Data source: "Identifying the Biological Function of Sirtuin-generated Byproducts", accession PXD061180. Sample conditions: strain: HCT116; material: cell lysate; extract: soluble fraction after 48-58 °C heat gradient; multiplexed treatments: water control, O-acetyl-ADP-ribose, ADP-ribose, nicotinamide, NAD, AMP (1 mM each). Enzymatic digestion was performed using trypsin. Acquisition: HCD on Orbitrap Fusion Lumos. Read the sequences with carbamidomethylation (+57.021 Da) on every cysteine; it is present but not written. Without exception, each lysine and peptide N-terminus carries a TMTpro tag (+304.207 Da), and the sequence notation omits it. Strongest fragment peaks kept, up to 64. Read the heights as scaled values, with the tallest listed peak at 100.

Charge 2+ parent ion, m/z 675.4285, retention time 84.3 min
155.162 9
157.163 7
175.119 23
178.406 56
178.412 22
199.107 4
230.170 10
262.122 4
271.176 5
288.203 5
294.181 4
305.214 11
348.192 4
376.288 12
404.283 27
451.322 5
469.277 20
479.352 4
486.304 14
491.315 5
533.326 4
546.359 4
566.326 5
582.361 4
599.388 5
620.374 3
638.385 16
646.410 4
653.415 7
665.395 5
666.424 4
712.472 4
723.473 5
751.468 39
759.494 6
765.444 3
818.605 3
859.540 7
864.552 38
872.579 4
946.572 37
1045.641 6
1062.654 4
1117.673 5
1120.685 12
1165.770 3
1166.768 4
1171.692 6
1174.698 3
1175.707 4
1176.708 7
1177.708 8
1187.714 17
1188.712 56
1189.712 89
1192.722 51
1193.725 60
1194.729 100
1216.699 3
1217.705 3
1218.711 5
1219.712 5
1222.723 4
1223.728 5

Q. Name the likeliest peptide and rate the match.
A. VSFLLPTLR
Estimated confidence: 99%

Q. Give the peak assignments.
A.
* 175.119 = y1
* 271.176 = y2-NH3
* 288.203 = y2
* 305.214 = cleaved tag
* 348.192 = internal SFL
* 376.288 = a1
* 404.283 = b1
* 469.277 = y4-NH3
* 486.304 = y4
* 491.315 = b2
* 582.361 = y5-NH3
* 599.388 = y5
* 620.374 = b3-H2O
* 638.385 = b3
* 666.424 = precursor-H2O^2
* 712.472 = y6
* 723.473 = a4
* 751.468 = b4
* 859.540 = y7
* 864.552 = b5
* 946.572 = y8
* 1062.654 = b7

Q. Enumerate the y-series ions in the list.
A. y1, y2, y4, y5, y6, y7 and y8.

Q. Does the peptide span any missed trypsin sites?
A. No site was missed.